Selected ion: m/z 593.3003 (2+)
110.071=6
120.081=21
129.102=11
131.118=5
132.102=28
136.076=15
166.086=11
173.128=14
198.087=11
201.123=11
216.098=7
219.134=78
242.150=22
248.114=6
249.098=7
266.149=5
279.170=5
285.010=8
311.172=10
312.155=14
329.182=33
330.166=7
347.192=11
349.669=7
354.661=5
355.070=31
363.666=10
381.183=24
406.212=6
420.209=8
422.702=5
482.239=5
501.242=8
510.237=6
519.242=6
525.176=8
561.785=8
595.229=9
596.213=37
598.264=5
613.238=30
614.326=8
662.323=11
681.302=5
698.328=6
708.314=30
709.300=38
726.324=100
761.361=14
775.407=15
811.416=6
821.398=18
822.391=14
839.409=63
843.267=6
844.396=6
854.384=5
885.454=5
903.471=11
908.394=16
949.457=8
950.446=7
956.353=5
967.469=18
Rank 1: QHM(+15.99)EALLQSL
Posterior probability: 99%
Other possibilities: none in contention
Mods: oxidation on M3 | Elemental formula: C50H84N14O17S | Share of listed intensity explained: 69% | Bonds covered: 5 of 9 | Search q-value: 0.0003 | Measured neutral mass: 1184.586 Da
Labelled peaks: 132.102 = y1, 219.134 = y2, 347.192 = y3, 613.238 = b5, 726.324 = b6, 363.666 = b6^2+, 839.409 = b7, 420.209 = b7^2+, 967.469 = b8, 201.123 = y2-18, 329.182 = y3-18, 330.166 = y3-17, 248.114 = b2-18, 249.098 = b2-17, 525.176 = b4-17, 595.229 = b5-18, 596.213 = b5-17, 662.323 = b6-64, 708.314 = b6-18, 709.300 = b6-17, 354.661 = b6-18^2+, 775.407 = b7-64, 821.398 = b7-18, 903.471 = b8-64, 949.457 = b8-18, 950.446 = b8-17, 519.242 = b9-17^2+, 698.328 = a6, 811.416 = a7, 198.087 = internal-QS-18, 216.098 = internal-QS, 242.150 = internal-LQ, 110.071 = Imm-H

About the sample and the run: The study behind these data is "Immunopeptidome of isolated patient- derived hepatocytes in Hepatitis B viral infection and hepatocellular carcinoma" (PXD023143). Species sampled: Homo sapiens. Experimental condition: extract: HLA-I bound peptides (immunoprecipitation). A protease was not used on the sample before the peptides were measured. MS2 spectra: HCD, acquired on Orbitrap Fusion Lumos.